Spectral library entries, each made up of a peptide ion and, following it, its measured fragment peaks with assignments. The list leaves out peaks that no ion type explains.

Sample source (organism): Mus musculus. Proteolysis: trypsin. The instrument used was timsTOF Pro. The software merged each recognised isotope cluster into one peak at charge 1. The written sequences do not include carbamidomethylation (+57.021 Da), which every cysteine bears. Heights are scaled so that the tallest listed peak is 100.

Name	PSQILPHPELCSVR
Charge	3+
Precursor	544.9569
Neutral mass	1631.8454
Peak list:
860.429 -> 100 "y7",
1535.799 -> 48 "y13",
1094.537 -> 36 "y9",
634.333 -> 32 "y5",
763.378 -> 23 "y6",
724.887 -> 13 "y12^2",
1320.705 -> 13 "y11",
745.362 -> 13 "y6-18",
997.484 -> 7 "y8",
329.182 -> 7 "internal SQI",
1207.634 -> 6 "y10",
426.234 -> 5 "b4",
295.142 -> 5 "b3-18",
373.184 -> 5 "y6-18^2",
340.189 -> 5 "internal PEL"
$$$$
Posterior probability: 99%